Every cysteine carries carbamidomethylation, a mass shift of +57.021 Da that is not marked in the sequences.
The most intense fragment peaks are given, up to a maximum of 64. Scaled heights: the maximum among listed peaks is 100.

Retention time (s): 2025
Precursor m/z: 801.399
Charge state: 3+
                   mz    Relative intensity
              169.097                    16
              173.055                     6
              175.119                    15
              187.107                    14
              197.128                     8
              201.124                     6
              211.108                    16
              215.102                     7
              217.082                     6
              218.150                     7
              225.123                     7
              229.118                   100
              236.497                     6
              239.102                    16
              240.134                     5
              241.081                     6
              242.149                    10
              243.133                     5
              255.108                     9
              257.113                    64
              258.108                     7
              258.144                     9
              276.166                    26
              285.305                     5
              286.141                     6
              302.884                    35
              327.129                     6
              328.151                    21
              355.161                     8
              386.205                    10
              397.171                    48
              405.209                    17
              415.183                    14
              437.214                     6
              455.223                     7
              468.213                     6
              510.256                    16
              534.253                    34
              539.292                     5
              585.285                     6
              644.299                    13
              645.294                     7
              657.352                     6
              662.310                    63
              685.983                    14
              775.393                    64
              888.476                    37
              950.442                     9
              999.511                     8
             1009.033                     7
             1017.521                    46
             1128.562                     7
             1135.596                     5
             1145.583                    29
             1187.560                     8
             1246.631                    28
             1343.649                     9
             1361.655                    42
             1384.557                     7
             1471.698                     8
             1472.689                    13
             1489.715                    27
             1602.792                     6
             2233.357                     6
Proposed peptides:
  (+42.01)-DVASLGSQLQDTQELLQEETR (likely, 80%)
Observed mass: 2401.175 Da
Fragment matches:
y1 175.12
internal-SL 201.12
internal-DT 217.08
internal-EL-H2O 225.12
a2 229.12
b2-H2O 239.10
internal-VAS-H2O 240.13
internal-QL 242.15
internal-EL 243.13
b2 257.11
internal-QE 258.11
internal-VAS 258.14
y2 276.17
b3 328.15
internal-LGSQ 386.21
b4-H2O 397.17
y3 405.21
b4 415.18
b5-H2O 510.26
y4 534.25
b6 585.29
y5-H2O 644.30
y5 662.31
y6 775.39
y7 888.48
y8-H2O 999.51
y8 1017.52
y9-NH3 1128.56
y9 1145.58
y10 1246.63
y11-H2O 1343.65
y11 1361.66
y12-H2O 1471.70
y12-NH3 1472.69
y12 1489.72
y13 1602.79

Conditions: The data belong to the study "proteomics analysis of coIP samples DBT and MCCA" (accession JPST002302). The sample derives from Mus musculus. Proteins were proteolysed with trypsin. Which instrument and fragmentation? Q Exactive and HCD.